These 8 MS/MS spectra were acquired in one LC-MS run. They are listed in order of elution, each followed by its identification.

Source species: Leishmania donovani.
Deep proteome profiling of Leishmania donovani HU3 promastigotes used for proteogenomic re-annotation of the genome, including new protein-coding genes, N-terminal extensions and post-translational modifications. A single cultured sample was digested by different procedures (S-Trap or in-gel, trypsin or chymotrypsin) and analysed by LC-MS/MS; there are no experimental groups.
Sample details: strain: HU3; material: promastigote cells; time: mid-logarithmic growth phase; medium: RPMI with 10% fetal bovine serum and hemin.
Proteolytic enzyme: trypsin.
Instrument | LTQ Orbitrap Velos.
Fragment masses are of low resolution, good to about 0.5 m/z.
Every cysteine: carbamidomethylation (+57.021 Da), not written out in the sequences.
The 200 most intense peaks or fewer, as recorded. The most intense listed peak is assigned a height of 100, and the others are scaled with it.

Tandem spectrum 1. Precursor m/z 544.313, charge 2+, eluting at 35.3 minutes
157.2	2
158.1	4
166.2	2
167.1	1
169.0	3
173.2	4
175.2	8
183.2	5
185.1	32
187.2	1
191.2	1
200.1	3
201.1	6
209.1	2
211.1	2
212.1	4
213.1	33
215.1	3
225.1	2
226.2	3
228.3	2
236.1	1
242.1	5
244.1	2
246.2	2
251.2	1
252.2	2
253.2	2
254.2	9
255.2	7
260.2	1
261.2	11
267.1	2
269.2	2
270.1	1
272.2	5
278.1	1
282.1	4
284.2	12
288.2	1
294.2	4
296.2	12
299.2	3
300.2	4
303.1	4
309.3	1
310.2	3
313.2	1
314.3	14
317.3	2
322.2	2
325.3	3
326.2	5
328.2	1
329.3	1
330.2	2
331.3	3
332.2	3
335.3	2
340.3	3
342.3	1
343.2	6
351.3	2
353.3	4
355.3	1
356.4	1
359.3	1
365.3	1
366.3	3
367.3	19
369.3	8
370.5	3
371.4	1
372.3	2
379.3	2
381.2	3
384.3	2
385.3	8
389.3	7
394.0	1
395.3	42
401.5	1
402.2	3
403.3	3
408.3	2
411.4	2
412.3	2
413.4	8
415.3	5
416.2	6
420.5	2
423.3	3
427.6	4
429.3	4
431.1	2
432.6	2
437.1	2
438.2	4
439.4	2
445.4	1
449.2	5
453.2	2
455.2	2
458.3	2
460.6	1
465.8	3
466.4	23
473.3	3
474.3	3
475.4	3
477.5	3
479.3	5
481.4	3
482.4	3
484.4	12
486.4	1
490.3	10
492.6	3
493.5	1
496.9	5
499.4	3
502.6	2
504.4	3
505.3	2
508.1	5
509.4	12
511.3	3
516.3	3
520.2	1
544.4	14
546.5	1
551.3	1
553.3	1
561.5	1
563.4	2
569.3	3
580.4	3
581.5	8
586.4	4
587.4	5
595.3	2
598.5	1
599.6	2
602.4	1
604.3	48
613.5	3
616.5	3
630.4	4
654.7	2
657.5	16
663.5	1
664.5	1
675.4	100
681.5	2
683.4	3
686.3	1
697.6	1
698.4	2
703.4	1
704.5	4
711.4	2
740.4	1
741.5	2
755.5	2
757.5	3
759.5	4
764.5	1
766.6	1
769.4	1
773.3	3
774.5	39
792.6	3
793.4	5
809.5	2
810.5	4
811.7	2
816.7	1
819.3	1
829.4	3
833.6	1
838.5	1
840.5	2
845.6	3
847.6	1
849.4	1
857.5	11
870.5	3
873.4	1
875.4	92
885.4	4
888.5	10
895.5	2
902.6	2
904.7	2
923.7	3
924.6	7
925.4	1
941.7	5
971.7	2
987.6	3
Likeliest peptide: VLTVANTQNK (prob. 0.99)
Elemental formula: C46H82N14O16
Bonds covered: 7 of 9
Precursor neutral mass: 1086.611 Da
Annotated peaks: 185.1 a2, 213.1 b2, 261.2 y2, 296.2 b3-H2O, 314.3 b3, 385.3 a4, 389.3 y3, 395.3 b4-H2O, 413.4 b4, 466.4 b5-H2O, 484.4 b5, 490.3 y4, 580.4 b6-H2O, 586.4 y5-H2O, 604.3 y5, 657.5 y6-H2O, 675.4 y6, 774.5 y7, 809.5 b8-H2O, 810.5 b8-NH3, 811.7 b8-NH3 isotope, 857.5 y8-H2O, 875.4 y8

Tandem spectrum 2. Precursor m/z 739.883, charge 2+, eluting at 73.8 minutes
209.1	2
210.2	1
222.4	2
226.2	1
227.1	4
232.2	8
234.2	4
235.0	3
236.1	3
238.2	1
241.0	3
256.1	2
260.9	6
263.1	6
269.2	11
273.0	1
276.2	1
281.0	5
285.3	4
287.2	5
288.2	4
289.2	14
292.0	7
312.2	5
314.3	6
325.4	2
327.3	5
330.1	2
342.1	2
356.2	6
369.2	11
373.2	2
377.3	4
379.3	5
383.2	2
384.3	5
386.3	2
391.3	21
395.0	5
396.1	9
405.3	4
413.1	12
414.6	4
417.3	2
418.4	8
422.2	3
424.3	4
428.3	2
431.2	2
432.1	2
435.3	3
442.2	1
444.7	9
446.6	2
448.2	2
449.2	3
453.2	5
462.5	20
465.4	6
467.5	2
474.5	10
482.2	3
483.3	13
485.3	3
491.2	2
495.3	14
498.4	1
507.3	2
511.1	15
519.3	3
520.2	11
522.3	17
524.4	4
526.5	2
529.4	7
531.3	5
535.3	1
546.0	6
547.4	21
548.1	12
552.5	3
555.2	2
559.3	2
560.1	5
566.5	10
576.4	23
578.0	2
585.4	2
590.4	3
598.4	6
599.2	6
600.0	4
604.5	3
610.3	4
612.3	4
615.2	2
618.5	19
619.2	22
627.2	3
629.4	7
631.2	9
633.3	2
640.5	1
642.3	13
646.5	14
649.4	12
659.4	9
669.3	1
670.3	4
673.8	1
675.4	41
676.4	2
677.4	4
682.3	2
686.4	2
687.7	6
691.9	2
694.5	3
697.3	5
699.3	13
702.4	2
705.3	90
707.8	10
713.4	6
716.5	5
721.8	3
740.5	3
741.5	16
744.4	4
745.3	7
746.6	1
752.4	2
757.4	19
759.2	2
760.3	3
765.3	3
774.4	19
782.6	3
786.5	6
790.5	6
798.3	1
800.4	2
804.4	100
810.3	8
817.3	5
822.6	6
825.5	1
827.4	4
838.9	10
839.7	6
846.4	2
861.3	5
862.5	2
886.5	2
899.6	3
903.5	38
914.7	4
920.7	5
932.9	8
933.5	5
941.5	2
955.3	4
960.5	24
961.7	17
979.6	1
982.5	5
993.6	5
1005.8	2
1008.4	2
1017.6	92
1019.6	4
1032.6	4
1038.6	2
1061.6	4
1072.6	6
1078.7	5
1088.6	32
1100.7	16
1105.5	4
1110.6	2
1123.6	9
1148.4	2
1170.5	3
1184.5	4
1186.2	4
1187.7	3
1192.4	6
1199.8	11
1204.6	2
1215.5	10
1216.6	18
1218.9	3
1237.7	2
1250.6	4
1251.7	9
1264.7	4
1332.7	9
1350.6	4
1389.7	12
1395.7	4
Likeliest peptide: YVQAGGVVSAEEAAK (prob. 0.99)
Elemental formula: C64H103N17O23
Bonds covered: 12 of 14
Precursor neutral mass: 1477.751 Da
Annotated peaks: 263.1 b2, 289.2 y3, 391.3 b3, 418.4 y4, 462.5 b4, 519.3 b5, 547.4 y5, 559.3 b6-NH3, 576.4 b6, 618.5 y6, 675.4 b7, 676.4 b7 isotope, 705.3 y7, 757.4 b8-NH3, 774.4 b8, 786.5 y8-H2O, 804.4 y8, 903.5 y9, 960.5 y10, 1017.6 y11, 1061.6 b11, 1088.6 y12, 1216.6 y13, 1332.7 b14

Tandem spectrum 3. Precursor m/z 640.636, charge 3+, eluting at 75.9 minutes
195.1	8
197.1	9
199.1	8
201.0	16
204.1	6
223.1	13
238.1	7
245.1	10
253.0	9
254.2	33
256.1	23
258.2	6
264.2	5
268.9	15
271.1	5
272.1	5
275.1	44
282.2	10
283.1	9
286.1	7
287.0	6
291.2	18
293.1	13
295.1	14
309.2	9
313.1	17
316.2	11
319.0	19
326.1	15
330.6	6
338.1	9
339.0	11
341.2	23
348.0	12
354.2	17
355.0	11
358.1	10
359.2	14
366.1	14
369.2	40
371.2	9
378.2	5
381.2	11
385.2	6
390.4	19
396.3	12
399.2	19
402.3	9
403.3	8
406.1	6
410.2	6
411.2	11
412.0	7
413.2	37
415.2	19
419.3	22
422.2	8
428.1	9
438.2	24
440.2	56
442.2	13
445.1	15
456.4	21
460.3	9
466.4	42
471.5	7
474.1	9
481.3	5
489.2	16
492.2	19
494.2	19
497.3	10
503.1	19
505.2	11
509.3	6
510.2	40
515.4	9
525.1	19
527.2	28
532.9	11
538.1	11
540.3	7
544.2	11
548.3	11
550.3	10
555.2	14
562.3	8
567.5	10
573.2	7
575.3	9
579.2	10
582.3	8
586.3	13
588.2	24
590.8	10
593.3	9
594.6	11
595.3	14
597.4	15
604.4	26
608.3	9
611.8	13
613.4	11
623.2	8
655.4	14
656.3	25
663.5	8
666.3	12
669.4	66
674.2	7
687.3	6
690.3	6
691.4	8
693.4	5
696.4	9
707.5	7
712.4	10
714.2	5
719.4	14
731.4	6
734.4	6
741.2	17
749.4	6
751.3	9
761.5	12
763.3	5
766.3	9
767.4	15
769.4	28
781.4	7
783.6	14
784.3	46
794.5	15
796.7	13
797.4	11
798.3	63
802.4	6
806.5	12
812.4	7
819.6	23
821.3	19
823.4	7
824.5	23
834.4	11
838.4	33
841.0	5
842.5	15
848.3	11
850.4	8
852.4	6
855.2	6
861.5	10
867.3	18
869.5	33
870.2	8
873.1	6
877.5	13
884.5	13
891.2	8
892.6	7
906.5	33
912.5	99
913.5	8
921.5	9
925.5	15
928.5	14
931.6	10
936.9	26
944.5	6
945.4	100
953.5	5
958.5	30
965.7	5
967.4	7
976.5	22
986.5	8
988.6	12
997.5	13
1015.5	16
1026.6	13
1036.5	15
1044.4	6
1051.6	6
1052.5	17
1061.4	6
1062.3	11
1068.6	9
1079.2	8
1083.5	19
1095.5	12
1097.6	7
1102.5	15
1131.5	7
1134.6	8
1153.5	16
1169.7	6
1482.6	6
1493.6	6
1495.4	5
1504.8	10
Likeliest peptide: HGNESILSHFENDHQR (prob. 0.95)
Elemental formula: C80H118N28O28
Bonds covered: 10 of 15
Precursor neutral mass: 1918.886 Da
Annotated peaks: 195.1 b2, 286.1 y2-NH3, 291.2 b3-H2O, 309.2 b3, 438.2 b4, 440.2 y3, 555.2 y4, 669.4 y5, 734.4 b7-NH3, 751.3 b7, 781.4 y6-NH3, 798.3 y6, 806.5 y13++, 838.4 b8, 945.4 y7

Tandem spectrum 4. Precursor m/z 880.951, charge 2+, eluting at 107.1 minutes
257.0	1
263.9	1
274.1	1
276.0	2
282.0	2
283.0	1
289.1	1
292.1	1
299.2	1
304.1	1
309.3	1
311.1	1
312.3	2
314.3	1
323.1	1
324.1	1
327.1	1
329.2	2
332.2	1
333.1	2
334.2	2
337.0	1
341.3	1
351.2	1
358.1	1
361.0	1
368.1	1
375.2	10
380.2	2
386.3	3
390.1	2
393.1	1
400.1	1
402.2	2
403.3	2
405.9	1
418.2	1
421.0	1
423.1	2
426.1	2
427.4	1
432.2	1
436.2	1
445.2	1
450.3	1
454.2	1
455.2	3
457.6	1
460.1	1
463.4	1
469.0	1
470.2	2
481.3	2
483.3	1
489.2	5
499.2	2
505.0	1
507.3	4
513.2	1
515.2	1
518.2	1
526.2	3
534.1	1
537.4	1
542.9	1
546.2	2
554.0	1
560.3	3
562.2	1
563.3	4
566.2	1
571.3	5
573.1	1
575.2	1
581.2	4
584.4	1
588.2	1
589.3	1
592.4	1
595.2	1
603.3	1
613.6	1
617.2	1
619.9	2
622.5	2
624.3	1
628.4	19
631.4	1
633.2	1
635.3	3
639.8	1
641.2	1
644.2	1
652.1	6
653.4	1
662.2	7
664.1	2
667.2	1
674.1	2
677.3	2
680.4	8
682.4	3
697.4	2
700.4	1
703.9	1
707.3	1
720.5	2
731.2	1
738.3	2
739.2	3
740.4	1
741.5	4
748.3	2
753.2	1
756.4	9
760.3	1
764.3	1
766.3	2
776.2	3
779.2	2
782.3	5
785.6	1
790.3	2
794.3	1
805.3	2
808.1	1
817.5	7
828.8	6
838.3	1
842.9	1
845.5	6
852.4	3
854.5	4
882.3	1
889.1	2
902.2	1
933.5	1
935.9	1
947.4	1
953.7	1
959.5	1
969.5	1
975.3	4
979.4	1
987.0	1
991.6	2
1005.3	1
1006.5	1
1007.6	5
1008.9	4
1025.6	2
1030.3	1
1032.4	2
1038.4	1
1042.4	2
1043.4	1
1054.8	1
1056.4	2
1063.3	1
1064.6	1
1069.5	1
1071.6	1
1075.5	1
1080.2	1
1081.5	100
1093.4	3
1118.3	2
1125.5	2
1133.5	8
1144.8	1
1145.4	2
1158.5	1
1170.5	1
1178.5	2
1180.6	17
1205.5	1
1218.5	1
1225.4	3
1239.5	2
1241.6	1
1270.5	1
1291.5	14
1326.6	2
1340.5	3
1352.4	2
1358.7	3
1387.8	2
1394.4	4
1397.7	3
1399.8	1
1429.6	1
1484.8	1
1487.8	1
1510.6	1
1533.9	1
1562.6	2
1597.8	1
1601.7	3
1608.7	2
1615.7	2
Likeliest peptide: YVTGCVPLDQPGVVEK (prob. 0.99)
Elemental formula: C78H125N19O25S
Bonds covered: 7 of 15
Precursor neutral mass: 1759.887 Da
Annotated peaks: 276.0 y2, 375.2 y3, 403.3 b4-H2O, 563.3 b5-H2O, 581.2 b5, 628.4 y6, 662.2 b6-H2O, 680.4 b6, 738.3 y7-H2O, 756.4 y7, 854.5 y8-NH3, 1081.5 y10, 1133.5 b10, 1180.6 y11, 1358.7 a13, 1397.7 y13

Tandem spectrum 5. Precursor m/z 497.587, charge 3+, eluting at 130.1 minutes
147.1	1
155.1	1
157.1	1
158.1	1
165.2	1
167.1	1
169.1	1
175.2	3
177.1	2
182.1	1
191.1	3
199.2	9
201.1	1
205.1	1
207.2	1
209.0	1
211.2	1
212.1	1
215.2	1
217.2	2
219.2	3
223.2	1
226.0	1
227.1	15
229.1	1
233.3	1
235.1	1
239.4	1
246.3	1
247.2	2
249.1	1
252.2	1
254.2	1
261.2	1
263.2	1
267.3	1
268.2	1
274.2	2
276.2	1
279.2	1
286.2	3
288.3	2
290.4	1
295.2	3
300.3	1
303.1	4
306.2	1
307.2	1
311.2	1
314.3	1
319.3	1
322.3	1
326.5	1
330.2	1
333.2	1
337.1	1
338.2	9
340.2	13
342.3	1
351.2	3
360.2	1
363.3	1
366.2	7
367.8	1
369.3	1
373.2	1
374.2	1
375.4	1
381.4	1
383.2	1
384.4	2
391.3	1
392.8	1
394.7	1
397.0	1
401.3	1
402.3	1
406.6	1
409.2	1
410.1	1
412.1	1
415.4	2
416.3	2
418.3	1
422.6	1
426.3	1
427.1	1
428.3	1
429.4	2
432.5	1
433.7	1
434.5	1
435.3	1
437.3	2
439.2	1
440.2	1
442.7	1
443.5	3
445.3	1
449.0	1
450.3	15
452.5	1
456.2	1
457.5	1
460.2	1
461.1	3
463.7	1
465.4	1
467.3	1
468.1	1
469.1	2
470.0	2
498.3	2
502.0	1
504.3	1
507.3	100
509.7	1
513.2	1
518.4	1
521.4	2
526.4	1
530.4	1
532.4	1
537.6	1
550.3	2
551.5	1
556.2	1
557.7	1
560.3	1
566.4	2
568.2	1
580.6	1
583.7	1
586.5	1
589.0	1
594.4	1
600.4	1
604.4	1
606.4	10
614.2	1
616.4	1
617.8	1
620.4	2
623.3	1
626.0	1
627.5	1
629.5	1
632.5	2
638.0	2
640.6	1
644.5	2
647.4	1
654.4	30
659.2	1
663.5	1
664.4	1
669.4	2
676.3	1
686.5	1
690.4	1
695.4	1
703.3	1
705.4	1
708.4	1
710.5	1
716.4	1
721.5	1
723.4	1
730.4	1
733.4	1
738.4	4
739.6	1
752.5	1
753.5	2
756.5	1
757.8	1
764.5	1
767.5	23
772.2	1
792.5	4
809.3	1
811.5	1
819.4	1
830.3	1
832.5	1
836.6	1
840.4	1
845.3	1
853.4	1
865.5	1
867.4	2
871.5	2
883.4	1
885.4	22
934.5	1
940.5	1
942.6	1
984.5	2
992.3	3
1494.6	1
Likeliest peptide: TDLHVGDFVGFQR (prob. 0.99)
Elemental formula: C67H99N19O20
Bonds covered: 6 of 12
Precursor neutral mass: 1489.739 Da
Annotated peaks: 175.2 y1, 199.2 b2-H2O, 286.2 y2-NH3, 443.5 b8++, 450.3 y3, 507.3 y4, 521.4 b10++, 566.4 b5, 606.4 y5, 738.4 b7, 739.6 b7 isotope, 885.4 b8

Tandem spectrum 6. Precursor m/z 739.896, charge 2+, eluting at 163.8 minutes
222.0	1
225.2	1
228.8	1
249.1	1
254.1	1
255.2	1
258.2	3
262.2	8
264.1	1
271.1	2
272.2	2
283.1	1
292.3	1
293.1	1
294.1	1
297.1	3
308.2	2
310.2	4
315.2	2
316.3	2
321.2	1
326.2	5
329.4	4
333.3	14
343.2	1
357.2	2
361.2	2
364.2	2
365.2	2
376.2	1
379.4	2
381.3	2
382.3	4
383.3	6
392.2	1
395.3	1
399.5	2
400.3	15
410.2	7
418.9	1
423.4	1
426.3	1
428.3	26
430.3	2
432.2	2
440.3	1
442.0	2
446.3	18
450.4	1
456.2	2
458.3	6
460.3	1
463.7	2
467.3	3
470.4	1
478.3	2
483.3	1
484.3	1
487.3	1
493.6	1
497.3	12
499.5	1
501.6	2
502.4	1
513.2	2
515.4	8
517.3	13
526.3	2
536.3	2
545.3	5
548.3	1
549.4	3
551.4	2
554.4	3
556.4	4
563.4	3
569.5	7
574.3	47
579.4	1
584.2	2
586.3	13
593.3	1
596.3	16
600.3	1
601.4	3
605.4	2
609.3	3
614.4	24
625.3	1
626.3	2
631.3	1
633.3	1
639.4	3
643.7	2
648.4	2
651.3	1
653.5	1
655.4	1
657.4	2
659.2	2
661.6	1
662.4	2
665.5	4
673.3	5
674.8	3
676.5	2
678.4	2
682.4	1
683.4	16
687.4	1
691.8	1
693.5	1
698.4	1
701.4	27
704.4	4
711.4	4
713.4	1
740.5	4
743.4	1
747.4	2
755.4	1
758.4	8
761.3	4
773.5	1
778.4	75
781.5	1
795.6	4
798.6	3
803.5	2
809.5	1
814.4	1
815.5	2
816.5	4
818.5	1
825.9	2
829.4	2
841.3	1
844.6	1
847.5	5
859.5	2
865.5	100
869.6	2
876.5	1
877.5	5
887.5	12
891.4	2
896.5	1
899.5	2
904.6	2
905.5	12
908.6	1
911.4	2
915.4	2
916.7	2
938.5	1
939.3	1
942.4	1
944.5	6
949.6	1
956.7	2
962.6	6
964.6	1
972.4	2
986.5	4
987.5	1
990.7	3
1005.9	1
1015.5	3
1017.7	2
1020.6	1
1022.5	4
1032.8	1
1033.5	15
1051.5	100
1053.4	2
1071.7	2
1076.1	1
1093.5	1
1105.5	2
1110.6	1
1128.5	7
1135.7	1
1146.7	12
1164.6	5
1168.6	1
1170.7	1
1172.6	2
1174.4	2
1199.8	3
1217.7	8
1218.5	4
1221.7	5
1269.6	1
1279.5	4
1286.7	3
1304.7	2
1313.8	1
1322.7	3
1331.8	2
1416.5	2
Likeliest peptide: GVTGLWSGFGALASR (prob. 0.99)
Elemental formula: C67H103N19O19
Bonds covered: 13 of 14
Precursor neutral mass: 1477.777 Da
Annotated peaks: 258.2 b3, 262.2 y2, 297.1 b4-H2O, 333.3 y3, 400.3 a5, 410.2 b5-H2O, 428.3 b5, 446.3 y4, 517.3 y5, 556.4 y6-H2O, 574.3 y6, 586.3 a6, 596.3 b6-H2O, 614.4 b6, 683.4 b7-H2O, 701.4 b7, 704.4 y7-NH3, 711.4 y14++, 758.4 b8, 778.4 y8, 847.5 y9-H2O, 865.5 y9, 877.5 a9, 887.5 b9-H2O, 905.5 b9, 944.5 b10-H2O, 962.6 b10, 1015.5 b11-H2O, 1033.5 b11, 1051.5 y10, 1128.5 b12-H2O, 1146.7 b12, 1164.6 y11, 1217.7 b13, 1218.5 b13 isotope, 1221.7 y12, 1286.7 b14-H2O, 1322.7 y13

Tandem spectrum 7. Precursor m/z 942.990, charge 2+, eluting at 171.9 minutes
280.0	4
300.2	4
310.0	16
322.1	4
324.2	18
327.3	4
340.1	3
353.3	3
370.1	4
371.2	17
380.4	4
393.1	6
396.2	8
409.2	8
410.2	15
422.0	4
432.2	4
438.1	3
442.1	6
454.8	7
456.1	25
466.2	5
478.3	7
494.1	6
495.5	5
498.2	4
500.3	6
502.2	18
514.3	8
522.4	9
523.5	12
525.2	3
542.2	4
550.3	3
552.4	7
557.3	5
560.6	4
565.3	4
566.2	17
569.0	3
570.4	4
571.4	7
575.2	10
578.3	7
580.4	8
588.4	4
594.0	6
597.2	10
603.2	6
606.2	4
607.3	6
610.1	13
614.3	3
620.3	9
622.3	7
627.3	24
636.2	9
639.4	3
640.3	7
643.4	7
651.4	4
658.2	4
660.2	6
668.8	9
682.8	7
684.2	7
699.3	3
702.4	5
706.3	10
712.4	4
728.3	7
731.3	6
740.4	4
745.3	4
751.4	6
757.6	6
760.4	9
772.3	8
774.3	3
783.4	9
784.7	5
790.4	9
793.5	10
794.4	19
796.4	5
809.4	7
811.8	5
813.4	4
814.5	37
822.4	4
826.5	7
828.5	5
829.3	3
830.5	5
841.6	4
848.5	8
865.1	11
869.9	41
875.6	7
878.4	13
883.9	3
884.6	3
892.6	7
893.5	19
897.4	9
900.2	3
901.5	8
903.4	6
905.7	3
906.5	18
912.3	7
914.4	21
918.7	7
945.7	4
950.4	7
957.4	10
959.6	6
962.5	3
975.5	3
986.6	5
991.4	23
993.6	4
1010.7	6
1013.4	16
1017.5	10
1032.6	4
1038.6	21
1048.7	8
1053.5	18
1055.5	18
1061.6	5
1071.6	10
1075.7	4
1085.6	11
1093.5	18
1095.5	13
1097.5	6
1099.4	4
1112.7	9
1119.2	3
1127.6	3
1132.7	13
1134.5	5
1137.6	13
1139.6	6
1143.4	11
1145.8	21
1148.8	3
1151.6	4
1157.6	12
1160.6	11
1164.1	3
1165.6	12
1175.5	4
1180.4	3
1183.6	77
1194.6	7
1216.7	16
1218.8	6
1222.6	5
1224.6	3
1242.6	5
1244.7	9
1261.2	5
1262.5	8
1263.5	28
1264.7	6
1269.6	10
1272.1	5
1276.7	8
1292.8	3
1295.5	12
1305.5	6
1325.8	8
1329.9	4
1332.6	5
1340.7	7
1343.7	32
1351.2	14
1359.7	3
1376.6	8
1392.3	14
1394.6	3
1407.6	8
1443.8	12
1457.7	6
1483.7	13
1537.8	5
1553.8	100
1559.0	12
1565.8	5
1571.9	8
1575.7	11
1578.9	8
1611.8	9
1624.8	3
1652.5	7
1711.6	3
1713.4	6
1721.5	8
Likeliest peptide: VTMPLCQQIYEIVYK (prob. 0.99)
Elemental formula: C86H137N19O24S2
Bonds covered: 10 of 14
Precursor neutral mass: 1883.965 Da
Annotated peaks: 409.2 y3, 514.3 a5, 522.4 y4, 542.2 b5, 651.4 y5, 684.2 b6-H2O, 796.4 y6-H2O, 813.4 b7-NH3, 814.5 y6, 893.5 y14++, 1053.5 b9-H2O, 1055.5 y8, 1071.6 b9, 1165.6 y9-H2O, 1183.6 y9, 1343.7 y10, 1553.8 y12, 1575.7 b13

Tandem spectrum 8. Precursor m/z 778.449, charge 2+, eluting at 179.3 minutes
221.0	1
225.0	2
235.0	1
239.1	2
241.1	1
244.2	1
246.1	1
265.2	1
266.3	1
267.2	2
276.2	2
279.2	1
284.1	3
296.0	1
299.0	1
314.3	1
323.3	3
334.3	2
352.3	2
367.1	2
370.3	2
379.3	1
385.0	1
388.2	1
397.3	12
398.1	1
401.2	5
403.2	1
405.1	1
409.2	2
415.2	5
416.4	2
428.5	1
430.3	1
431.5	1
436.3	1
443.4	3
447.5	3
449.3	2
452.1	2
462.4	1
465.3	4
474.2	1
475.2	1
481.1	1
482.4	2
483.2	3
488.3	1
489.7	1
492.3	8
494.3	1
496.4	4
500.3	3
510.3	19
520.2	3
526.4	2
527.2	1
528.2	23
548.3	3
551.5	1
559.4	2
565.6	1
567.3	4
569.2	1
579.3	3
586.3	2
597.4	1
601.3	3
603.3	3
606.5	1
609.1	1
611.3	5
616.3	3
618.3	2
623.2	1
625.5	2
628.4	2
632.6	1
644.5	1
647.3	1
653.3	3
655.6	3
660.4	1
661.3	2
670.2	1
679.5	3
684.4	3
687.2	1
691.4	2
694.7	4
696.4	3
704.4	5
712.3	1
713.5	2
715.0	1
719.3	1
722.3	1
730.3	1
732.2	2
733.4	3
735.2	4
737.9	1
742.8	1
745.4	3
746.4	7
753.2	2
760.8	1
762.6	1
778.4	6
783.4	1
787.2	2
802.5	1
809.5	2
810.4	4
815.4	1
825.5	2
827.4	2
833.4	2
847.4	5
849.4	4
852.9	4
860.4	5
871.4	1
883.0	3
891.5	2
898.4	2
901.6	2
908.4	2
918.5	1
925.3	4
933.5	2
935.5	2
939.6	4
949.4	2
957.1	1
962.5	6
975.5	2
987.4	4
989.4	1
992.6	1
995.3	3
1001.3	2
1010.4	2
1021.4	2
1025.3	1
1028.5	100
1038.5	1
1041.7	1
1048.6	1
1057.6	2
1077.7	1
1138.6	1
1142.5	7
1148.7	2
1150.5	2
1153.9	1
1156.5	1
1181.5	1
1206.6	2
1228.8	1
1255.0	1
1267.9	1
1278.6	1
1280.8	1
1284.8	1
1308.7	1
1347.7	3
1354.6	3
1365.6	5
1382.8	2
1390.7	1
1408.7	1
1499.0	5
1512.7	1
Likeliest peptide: LTSLLPADWSALLR (prob. 0.99)
Elemental formula: C72H118N18O20
Bonds covered: 5 of 13
Precursor neutral mass: 1554.883 Da
Annotated peaks: 284.1 b3-H2O, 397.3 b4-H2O, 401.2 y3, 415.2 b4, 416.4 b4 isotope, 500.3 a5, 510.3 b5-H2O, 528.2 b5, 696.4 b7, 745.4 y6, 860.4 y7, 1028.5 y9